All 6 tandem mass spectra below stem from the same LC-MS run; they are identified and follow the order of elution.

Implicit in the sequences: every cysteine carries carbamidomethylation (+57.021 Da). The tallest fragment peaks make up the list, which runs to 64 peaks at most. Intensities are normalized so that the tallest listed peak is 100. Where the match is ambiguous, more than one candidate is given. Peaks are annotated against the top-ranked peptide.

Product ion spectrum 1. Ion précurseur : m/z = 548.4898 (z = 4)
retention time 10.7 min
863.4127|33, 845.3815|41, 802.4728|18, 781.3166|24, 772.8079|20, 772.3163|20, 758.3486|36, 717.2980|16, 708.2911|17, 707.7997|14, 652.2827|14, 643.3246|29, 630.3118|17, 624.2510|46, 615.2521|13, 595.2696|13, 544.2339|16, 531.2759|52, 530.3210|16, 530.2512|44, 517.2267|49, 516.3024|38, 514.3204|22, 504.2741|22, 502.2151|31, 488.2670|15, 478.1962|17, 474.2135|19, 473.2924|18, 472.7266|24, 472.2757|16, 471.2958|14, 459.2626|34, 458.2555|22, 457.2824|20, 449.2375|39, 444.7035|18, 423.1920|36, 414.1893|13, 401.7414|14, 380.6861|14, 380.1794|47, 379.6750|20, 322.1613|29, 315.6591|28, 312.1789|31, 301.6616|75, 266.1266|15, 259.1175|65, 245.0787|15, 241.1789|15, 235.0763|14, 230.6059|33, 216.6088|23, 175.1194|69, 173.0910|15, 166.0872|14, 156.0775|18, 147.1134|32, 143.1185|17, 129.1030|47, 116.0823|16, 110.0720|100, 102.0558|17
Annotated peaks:
| m/z | ion |
|---|---|
| 102.0558 | imm E |
| 110.0720 | imm H |
| 175.1194 | y1 |
| 216.6088 | y3-17^2 |
| 230.6059 | b4^2 |
| 245.0787 | internal-ED |
| 259.1175 | b5^2 |
| 266.1266 | b2 |
| 312.1789 | y2 |
| 315.6591 | b6^2 |
| 322.1613 | y5^2 |
| 379.6750 | y6^2 |
| 380.1794 | b7^2 |
| 414.1893 | y7-18^2 |
| 423.1920 | y7^2 |
| 444.7035 | b8^2 |
| 449.2375 | y3 |
| 472.7266 | y8^2 |
| 478.1962 | y12^3 |
| 502.2151 | b9^2 |
| 517.2267 | b5 |
| 544.2339 | precursor-17^4 |
| 615.2521 | b11-18^2 |
| 624.2510 | b11^2 |
| 630.3118 | b6 |
| 643.3246 | y5 |
| 652.2827 | y11^2 |
| 707.7997 | y12-18^2 |
| 708.2911 | b13-18^2 |
| 717.2980 | b13^2 |
| 758.3486 | y6 |
| 772.3163 | y13-18^2 |
| 772.8079 | y13-17^2 |
| 781.3166 | y13^2 |
| 845.3815 | y7 |
Putative peptide: HQGHGIEEDEDVSDGHHHR
ID confidence: near certain
Modified residues: none
Bonds covered: 14 of 18
Protein: Sarcoplasmic reticulum histidine-rich calcium-binding protein (HRC, P23327)
Residues whose order the peaks leave open: H1-Q2, G3-H4, E10-D11, G15-H16

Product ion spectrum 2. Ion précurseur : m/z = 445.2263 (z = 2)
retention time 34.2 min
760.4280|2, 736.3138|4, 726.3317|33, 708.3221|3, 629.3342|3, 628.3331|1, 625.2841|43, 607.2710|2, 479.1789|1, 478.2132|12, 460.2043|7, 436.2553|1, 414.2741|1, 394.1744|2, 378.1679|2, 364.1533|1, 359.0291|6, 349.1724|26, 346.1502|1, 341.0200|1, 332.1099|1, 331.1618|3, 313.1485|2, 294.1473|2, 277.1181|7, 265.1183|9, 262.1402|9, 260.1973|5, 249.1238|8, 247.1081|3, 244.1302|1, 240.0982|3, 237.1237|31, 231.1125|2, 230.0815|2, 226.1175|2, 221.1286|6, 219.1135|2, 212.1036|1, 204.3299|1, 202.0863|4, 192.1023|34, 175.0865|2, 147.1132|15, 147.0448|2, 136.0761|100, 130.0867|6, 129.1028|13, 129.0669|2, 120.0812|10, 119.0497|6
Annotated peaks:
| m/z | ion |
|---|---|
| 129.1028 | y1-18 |
| 130.0867 | y1-17 |
| 147.1132 | y1 |
| 212.1036 | a2 |
| 240.0982 | b2 |
| 277.1181 | y2-17 |
| 294.1473 | y2 |
| 394.1744 | b4-18 |
| 414.2741 | y4-64 |
Putative peptide: (pyro)-QQATAIM(ox)K
ID confidence: very likely
Modified residues: cyclisation to pyroglutamate on the N-terminus and oxidation on M7
Bonds covered: 3 of 7
Protein: Myozenin-2 (MYOZ2, Q9NPC6)
Residues whose order the peaks leave open: Q1-Q2, A3-I6

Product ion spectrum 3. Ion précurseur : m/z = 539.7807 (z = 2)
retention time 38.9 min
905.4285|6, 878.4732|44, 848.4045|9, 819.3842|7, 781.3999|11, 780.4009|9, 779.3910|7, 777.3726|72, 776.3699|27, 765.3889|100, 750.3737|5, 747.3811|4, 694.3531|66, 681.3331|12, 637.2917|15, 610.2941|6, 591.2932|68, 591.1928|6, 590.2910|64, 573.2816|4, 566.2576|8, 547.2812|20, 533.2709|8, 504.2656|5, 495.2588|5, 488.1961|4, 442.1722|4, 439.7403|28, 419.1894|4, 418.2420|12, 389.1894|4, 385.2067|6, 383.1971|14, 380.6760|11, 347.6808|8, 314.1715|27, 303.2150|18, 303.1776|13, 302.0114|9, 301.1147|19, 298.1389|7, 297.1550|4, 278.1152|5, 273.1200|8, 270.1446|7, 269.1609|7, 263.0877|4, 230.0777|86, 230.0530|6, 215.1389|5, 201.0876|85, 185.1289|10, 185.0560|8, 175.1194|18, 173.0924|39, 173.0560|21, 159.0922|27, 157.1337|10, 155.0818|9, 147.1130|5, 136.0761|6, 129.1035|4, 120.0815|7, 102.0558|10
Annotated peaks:
| m/z | ion |
|---|---|
| 102.0558 | imm E |
| 120.0815 | imm F |
| 129.1035 | y1-18 |
| 147.1130 | y1 |
| 157.1337 | internal-IA-28 |
| 173.0924 | a2 |
| 185.1289 | internal-IA |
| 201.0876 | b2 |
| 303.2150 | y2 |
| 314.1715 | b3 |
| 347.6808 | y5^2 |
| 383.1971 | y6^2 |
| 385.2067 | b4 |
| 418.2420 | y3 |
| 439.7403 | y7^2 |
| 495.2588 | y8-18^2 |
| 504.2656 | y8^2 |
| 547.2812 | y4 |
| 694.3531 | y5 |
| 747.3811 | y6-18 |
| 765.3889 | y6 |
| 878.4732 | y7 |
Putative peptide: AEIAFEDRK
ID confidence: near certain
Modified residues: none
Bonds covered: 8 of 8
Protein: Filamin-C (FLNC, Q14315)
Residues whose order the peaks leave open: none
Probably co-isolated: DGGAWGTEQR/2 at m/z 538.74, with b2 173.0560, y1 175.1194, b3 230.0777, b4 301.1147, y2 303.1776, y4 533.2709, y5 590.2910, y6 776.3699

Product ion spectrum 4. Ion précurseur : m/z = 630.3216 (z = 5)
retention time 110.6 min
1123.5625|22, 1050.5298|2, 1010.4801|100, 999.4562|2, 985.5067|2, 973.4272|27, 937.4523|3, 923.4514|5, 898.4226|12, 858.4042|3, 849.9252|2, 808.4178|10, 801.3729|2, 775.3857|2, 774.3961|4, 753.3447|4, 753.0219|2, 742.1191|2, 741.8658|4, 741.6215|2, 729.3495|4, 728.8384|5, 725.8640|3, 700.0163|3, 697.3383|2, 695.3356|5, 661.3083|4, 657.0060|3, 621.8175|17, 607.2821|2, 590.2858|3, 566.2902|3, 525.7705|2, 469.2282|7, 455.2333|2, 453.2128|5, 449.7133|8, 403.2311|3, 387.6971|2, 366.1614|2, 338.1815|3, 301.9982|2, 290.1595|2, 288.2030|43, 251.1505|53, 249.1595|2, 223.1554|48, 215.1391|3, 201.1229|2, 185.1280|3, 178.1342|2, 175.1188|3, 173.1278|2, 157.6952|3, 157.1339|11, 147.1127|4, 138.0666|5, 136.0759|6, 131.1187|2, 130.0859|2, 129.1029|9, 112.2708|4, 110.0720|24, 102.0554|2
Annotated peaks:
| m/z | ion |
|---|---|
| 102.0554 | imm E |
| 110.0720 | imm H |
| 129.1029 | y1-18 |
| 130.0859 | y1-17 |
| 136.0759 | imm Y |
| 147.1127 | y1 |
| 157.1339 | a2 |
| 185.1280 | b2 |
| 387.6971 | b7^2 |
| 449.7133 | y8^2 |
| 469.2282 | b8^2 |
| 525.7705 | b9^2 |
| 590.2858 | b10^2 |
| 607.2821 | y5 |
| 657.0060 | y18^3 |
| 661.3083 | b6 |
| 700.0163 | y19^3 |
| 725.8640 | b13^2 |
| 728.8384 | y13^2 |
| 774.3961 | b7 |
| 801.3729 | y7 |
| 898.4226 | y8 |
| 937.4523 | b8 |
| 999.4562 | y9 |
| 1050.5298 | b9 |
Putative peptide: ALSDHHIYLEGTLLKPNM(ox)VTPGHACTQK
ID confidence: very likely
Modified residues: oxidation on M18
Bonds covered: 13 of 27
Protein: Fructose-bisphosphate aldolase A (ALDOA, P04075)
Residues whose order the peaks leave open: A1-L2, S3-H6, G11-L13, L14-K15, P16-V19, G22-H23, A24-Q27
Probably co-isolated: HISDLYEDLR/2 at m/z 630.81, with y1 175.1188, b2 251.1505, y2 288.2030, b3 338.1815, y3 403.2311, b5 566.2902, y5 695.3356, y6 808.4178, b8 973.4272, y8 1010.4801, y9 1123.5625

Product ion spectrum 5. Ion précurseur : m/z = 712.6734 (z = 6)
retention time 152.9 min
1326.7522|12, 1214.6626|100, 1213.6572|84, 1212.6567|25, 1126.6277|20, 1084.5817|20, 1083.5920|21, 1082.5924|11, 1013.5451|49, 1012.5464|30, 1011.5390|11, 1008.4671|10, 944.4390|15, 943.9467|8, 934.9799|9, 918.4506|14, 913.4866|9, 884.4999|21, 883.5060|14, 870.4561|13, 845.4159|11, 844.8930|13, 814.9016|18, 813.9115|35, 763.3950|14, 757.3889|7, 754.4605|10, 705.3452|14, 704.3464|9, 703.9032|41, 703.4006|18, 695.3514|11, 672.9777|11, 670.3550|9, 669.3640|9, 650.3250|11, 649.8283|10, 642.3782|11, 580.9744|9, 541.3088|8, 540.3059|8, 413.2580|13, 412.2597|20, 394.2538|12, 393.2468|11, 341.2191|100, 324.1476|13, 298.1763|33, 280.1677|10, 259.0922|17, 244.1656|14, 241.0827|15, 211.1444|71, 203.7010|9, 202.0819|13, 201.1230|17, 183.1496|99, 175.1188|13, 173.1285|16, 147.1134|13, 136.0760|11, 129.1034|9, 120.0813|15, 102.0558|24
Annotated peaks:
| m/z | ion |
|---|---|
| 102.0558 | imm E |
| 120.0813 | imm F |
| 136.0760 | imm Y |
| 175.1188 | y1 |
| 324.1476 | b2 |
| 649.8283 | y11^2 |
| 650.3250 | y11^2+i |
| 705.3452 | y12-17^2 |
| 757.3889 | b13^2 |
| 763.3950 | y13^2 |
| 813.9115 | y14^2 |
| 814.9016 | b14^2 |
| 870.4561 | y15^2 |
| 934.9799 | y16^2 |
| 943.9467 | b16^2 |
| 1008.4671 | b17^2 |
Putative peptide: WHQGPQHVHHGLVDEEEEEEEITVQFGHYVASHQPR
ID confidence: very likely
Modified residues: none
Bonds covered: 11 of 35
Protein: Sarcoplasmic reticulum histidine-rich calcium-binding protein (HRC, P23327)
Residues whose order the peaks leave open: W1-H2, Q3-V13, V24-Q25, F26-P35

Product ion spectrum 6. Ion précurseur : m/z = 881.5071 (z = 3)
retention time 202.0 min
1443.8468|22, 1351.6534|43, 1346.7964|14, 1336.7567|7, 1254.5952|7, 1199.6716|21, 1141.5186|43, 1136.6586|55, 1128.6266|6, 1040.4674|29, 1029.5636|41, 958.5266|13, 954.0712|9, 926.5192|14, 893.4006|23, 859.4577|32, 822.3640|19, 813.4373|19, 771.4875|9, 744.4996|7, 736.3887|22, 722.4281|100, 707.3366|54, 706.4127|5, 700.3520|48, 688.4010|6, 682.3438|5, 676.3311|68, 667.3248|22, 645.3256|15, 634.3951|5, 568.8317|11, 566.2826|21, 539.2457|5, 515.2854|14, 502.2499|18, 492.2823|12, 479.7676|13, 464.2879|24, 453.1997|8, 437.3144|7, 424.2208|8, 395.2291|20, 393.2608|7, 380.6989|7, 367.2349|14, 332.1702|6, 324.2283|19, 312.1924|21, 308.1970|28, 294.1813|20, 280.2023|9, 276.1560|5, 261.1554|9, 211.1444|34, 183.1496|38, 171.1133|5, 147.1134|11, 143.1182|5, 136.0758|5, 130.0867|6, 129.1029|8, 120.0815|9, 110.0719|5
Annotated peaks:
| m/z | ion |
|---|---|
| 129.1029 | y1-18 |
| 130.0867 | y1-17 |
| 143.1182 | a2 |
| 147.1134 | y1 |
| 171.1133 | b2 |
| 276.1560 | y2 |
| 294.1813 | internal-VPP |
| 308.1970 | internal-IPP |
| 312.1924 | internal-LPT |
| 324.2283 | internal-IPL |
| 367.2349 | internal-PVVA |
| 437.3144 | internal-IPLL |
| 453.1997 | internal-PPEE |
| 464.2879 | internal-PPVVA |
| 502.2499 | y4 |
| 566.2826 | internal-PPEEI |
| 568.8317 | y10^2 |
| 682.3438 | y6-18 |
| 700.3520 | y6 |
| 722.4281 | y13^2 |
| 736.3887 | b7 |
| 813.4373 | y7 |
| 926.5192 | y8 |
| 954.0712 | y18^2 |
| 1029.5636 | b10 |
| 1128.6266 | b11 |
| 1136.6586 | y10 |
| 1199.6716 | b12 |
| 1346.7964 | y12 |
| 1443.8468 | y13 |
Putative peptide: AVPPEEIPPVVAPPIPLLLPTPEEK
ID confidence: near certain
Modified residues: none
Bonds covered: 13 of 24
Protein: Titin (TTN, Q8WZ42)
Residues whose order the peaks leave open: A1-V2, P3-I7, P8-V10, P14-I15, P16-L17, P20-T21, P22-E23
Probably co-isolated: QGLLPLTFADPADYNK/2 at m/z 881.95, with y2 261.1554, y3 424.2208, y4 539.2457, y6 707.3366, y7 822.3640, y8 893.4006, y9 1040.4674, y10 1141.5186, y11 1254.5952, y12 1351.6534

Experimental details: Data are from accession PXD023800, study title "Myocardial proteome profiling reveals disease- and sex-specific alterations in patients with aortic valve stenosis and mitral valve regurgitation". The origin of the sample is Homo sapiens. Sample conditions: run type: pooled QC; method: Q Exactive HF-X, label-free data-dependent acquisition, unfractionated. Cleavage enzyme: trypsin. Fragmented using HCD.